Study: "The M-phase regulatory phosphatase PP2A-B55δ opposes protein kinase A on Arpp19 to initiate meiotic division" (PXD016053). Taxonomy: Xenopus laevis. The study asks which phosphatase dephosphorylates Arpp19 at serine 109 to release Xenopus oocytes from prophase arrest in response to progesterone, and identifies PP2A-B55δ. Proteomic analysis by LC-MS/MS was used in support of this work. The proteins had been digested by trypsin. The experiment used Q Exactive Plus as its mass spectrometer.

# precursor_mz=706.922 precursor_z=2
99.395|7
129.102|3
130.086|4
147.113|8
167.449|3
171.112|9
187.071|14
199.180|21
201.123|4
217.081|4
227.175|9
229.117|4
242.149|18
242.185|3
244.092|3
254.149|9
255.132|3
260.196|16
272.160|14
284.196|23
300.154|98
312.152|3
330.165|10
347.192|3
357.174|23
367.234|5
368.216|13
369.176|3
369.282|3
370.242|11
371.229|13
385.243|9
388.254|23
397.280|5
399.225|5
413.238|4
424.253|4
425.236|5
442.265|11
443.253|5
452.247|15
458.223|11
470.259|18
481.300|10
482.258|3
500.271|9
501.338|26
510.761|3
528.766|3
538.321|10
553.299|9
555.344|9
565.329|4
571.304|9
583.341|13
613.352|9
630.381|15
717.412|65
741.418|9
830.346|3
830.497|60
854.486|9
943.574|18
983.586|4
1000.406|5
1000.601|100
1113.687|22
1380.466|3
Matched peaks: 129.102 y_1-H2O+; 130.086 y_1-NH3+; 147.113 y_1+; 171.112 LG internal; 187.071 b_2+; 199.180 LL-CO internal; 201.123 IS internal; 217.081 SE internal; 227.175 LL internal; 229.117 DL internal; 242.149 LQ internal; 242.185 y_2-H2O+; 260.196 y_2+; 272.160 a_3+; 284.196 LLG internal; 300.154 b_3+; 312.152 ISE-H2O internal; 330.165 ISE internal; 370.242 y_3-H2O+; 371.229 y_3-NH3+; 385.243 a_4+; 388.254 y_3+; 397.280 LLGL internal; 399.225 DLLG internal; 413.238 b_4+; 442.265 a_5+; 452.247 b_5-H2O+; 458.223 SELQ internal; 470.259 b_5+; 501.338 y_4+; 565.329 b_6-H2O+; 583.341 b_6+; 613.352 y_5-NH3+; 630.381 y_5+; 717.412 y_6+; 830.497 y_7+; 943.574 y_8+; 1000.601 y_9+; 1113.687 y_10+
Best hit: ADLLGLISELQLK (99%)
Elemental formula: C64H113N15O20
Cleavages seen: 11 of 12
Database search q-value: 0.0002
Observed mass: 1411.829 Da